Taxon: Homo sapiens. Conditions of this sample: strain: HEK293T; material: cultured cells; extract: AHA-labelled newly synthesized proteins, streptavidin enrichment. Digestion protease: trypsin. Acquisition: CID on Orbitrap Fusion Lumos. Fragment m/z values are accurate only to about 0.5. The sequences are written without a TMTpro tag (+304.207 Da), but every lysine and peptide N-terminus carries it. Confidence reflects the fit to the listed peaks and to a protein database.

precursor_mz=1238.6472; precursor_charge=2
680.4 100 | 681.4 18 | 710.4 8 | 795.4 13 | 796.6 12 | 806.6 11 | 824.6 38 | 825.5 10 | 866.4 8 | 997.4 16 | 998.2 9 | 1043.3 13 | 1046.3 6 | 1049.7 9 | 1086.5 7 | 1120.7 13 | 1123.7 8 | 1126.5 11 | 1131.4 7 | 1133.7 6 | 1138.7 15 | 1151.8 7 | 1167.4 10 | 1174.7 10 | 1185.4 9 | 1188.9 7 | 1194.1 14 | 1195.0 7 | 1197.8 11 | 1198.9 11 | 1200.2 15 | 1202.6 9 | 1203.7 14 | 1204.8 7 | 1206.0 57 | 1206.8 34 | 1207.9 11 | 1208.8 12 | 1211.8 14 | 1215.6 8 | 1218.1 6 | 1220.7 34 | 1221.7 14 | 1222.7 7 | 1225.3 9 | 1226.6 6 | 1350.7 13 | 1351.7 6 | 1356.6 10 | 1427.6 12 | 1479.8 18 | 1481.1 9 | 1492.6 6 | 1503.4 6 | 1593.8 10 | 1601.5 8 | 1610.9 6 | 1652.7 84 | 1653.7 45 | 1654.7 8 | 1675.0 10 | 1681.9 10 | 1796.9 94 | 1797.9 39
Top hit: SKPGAAMVEMADGYAVDR, almost certain, 99%
Mods: only the fixed ones; Error: +2.1 ppm; Cleavages seen: 9 of 17; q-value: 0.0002; Source protein: Heterogeneous nuclear ribonucleoprotein L (HNRNPL, P14866); Protein positions: 417-434; Observed mass: 2475.280 Da; Order taken from the database: P3-A5, M7-V8, G13-R18
Fragment assignments:
680.4  y6
681.4  y6+i
795.4  y7
806.6  b2-18
824.6  b2
825.5  b2+i
866.4  y8
997.4  y9
998.2  y9+i
1043.3  y17^2
1049.7  b5
1120.7  b6
1126.5  y10
1350.7  b8
1351.7  b8+i
1356.6  y12
1427.6  y13
1479.8  b9
1610.9  b10
1652.7  y16
1653.7  y16+i
1681.9  b11
1796.9  b12
1797.9  b12+i